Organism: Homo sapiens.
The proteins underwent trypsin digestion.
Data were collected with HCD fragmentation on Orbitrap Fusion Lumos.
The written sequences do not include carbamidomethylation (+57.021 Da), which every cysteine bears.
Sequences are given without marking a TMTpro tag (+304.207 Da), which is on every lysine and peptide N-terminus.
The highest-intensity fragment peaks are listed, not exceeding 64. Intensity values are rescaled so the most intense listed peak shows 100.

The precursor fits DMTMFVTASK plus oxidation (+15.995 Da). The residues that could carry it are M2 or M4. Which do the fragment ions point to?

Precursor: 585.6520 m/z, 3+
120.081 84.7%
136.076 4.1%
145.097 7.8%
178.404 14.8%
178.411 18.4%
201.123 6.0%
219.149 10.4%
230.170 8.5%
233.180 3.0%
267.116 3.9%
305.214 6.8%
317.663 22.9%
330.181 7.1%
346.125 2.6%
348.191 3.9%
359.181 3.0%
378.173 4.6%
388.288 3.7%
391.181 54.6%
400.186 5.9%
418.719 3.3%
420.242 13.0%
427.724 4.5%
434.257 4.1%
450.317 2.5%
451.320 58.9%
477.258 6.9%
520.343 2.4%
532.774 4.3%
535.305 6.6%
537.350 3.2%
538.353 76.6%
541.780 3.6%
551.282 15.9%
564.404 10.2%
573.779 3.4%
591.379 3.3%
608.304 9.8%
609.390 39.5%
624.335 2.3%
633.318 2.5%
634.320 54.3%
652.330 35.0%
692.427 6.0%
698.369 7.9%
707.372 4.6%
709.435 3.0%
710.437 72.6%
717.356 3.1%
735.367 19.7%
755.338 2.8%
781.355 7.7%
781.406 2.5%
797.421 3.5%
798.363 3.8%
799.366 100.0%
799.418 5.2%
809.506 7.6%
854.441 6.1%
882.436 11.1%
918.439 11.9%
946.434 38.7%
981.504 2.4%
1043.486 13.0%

With the modification at M4, the peptide reads DMTM(ox)FVTASK. M4 accounts for b2 at 551.282 and b3 at 652.330, which M2 cannot do.

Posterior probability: 99%
Peak assignments: 451.320 y1, 538.353 y2, 609.390 y3, 710.437 y4, 809.506 y5, 420.242 b1, 551.282 b2, 652.330 b3, 799.366 b4, 946.434 b5, 520.343 y2-H2O, 591.379 y3-H2O, 692.427 y4-H2O, 634.320 b3-H2O, 735.367 b4-CH4SO, 781.355 b4-H2O, 882.436 b5-CH4SO, 981.504 b6-CH4SO, 624.335 a3, 918.439 a5, 201.123 int VT, 330.181 int FVT-H2O, 348.191 int FVT, 120.081 Imm-F, 305.214 cleaved tag